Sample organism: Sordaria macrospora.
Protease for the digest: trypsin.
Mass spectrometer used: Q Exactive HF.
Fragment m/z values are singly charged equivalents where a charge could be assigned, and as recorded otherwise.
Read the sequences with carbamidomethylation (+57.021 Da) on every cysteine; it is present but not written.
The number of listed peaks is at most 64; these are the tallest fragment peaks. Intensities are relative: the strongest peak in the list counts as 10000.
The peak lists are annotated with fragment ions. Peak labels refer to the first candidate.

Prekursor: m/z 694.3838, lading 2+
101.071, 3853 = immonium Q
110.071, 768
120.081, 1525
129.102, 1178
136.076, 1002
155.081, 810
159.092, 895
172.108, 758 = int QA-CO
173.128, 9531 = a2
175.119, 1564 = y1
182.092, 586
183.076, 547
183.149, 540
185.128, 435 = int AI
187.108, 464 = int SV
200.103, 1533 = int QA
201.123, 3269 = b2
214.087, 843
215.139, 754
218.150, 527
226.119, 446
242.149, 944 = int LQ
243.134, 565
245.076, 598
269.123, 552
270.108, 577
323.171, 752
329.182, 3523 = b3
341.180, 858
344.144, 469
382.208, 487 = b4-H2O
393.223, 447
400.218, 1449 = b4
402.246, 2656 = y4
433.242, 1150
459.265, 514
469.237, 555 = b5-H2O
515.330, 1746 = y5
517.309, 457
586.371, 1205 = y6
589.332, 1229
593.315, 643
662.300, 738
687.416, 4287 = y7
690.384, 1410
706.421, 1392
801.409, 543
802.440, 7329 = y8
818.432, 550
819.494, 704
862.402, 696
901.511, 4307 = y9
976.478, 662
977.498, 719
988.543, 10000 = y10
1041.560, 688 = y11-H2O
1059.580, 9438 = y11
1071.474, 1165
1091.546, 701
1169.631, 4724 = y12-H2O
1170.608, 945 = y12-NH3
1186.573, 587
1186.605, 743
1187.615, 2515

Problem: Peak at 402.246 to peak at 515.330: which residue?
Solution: The gap equals 113.084 and corresponds to leucine or isoleucine (L/I), which has a residue mass of 113.084.

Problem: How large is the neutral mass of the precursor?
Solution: The calculation (m/z − 1.00728) × 2 returns 1386.753 Da.

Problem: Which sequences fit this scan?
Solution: SLQASVDTAIGGLR
Confidence: 99%